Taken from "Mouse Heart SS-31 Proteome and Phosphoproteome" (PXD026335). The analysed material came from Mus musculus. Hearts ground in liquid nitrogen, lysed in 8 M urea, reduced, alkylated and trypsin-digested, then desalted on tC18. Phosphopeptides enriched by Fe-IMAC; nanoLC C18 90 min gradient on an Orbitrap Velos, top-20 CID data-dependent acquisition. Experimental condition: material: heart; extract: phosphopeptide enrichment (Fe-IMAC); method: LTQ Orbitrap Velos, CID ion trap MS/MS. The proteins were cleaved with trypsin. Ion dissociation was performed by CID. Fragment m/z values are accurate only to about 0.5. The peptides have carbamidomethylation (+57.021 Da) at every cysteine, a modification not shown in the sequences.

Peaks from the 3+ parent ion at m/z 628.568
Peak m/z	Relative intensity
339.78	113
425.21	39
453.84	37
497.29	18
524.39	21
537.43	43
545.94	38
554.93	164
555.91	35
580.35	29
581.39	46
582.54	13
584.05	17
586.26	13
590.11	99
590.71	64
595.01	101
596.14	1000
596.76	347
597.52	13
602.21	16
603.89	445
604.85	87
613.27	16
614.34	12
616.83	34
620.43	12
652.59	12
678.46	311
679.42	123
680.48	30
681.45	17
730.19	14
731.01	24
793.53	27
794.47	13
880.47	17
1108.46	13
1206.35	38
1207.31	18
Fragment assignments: y8 at 793.53, b10(2+) at 596.76, y12-98(2+) at 595.01, b5-18 at 580.35, p-98(3+) at 596.14, y8 iso1 at 794.47
ID: T(+79.97)YGVPDPS(+79.97)NTGQM(+15.99)GGAR [unlikely, 35%]; T(+79.97)Y(+79.97)GVPDPSNTGQM(+15.99)GGAR [unlikely, 25%]; TY(+79.97)GVPDPS(+79.97)NTGQM(+15.99)GGAR [unlikely, 5%]